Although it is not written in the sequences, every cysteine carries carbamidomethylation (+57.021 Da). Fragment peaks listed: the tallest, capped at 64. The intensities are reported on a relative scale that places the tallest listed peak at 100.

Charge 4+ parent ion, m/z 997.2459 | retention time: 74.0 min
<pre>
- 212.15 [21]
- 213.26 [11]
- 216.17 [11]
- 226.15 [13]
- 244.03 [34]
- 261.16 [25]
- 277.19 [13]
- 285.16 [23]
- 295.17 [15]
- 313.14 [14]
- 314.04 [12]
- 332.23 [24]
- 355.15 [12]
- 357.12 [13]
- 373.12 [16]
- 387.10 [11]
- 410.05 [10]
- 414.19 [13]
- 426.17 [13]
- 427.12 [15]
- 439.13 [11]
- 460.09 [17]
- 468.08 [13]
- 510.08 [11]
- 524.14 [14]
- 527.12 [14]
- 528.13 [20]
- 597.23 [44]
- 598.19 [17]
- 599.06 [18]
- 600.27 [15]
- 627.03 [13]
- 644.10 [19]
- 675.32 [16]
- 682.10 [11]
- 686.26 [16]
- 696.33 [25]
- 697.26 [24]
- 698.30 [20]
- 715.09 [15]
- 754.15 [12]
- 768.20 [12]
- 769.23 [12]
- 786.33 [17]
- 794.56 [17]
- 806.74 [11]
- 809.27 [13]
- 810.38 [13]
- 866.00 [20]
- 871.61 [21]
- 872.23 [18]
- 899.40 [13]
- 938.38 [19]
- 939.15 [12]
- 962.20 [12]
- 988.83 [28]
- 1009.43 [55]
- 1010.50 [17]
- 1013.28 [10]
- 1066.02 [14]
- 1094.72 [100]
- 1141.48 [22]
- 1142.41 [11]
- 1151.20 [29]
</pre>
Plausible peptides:
1. AVNEETAALM(ox)LTNPNTLGLFEEQITEMAEIVHQAGGK, likely
2. AVNEETAALMLTNPNTLGLFEEQITEM(ox)AEIVHQAGGK, long shot
Positional isomers that this scan does not fully resolve.
Protein match: Probable glycine dehydrogenase (decarboxylating) subunit 2 (gcvPB, P54377); Location: 206-242; Neutral mass: 3984.954 Da
Assigned peaks for the first candidate:
244.03	y(3)-17
261.16	y(3)
285.16	b(3)
332.23	y(4)
414.19	b(4)
460.09	y(5)
597.23	y(6)
598.19	y(6) isotope
644.10	b(6)
696.33	y(7)
715.09	b(7)
786.33	b(8)
809.27	y(8)
899.40	b(9)
938.38	y(9)
1009.43	y(10)
1010.50	y(10) isotope
1141.48	b(11)-18 or y(21)-18^2

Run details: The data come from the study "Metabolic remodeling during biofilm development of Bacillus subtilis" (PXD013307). Source species: Bacillus subtilis subsp. subtilis NCIB 3610 = ATCC 6051 = DSM 10. Recorded for this sample: strain: NCIB 3610; material: pellicle biofilm cells; time: 32 h. The protease here was trypsin. Fragmentation method: HCD. Low-resolution MS/MS; allow 0.5 m/z on fragment masses.